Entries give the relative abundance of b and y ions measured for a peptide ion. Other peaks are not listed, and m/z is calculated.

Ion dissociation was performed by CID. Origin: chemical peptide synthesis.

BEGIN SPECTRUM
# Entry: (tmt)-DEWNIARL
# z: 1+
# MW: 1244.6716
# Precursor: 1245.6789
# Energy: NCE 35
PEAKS
586.367   2 (y5)
660.319   2 (b3)
772.446   24 (y6)
774.362   9 (b4)
887.446   8 (b5)
901.489   100 (y7)
958.483   8 (b6)
1114.584   22 (b7)
END SPECTRUM

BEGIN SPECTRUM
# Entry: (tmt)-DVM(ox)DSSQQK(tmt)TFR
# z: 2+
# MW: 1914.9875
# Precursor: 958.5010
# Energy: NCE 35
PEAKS
605.841   38 (y8^2)
706.328   50 (b4)
786.406   62 (y11^2)
880.392   12 (b6)
1210.674   100 (y8)
END SPECTRUM

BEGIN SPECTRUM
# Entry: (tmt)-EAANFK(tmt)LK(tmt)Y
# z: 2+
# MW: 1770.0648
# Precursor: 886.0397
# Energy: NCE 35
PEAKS
359.213   12 (b1)
430.250   11 (b2)
501.287   12 (b3)
505.344   1 (y4^2)
539.339   17 (y2)
560.332   4 (b6^2)
578.878   4 (y5^2)
615.330   13 (b4)
616.874   11 (b7^2)
635.900   5 (y6^2)
652.423   15 (y3)
671.418   8 (y7^2)
706.937   56 (y8^2)
762.398   10 (b5)
795.503   100 (b8^2)
1009.681   15 (y4)
1119.656   18 (b6)
1156.749   15 (y5)
1232.740   18 (b7)
1270.792   17 (y6)
1341.829   11 (y7)
1412.867   19 (y8)
END SPECTRUM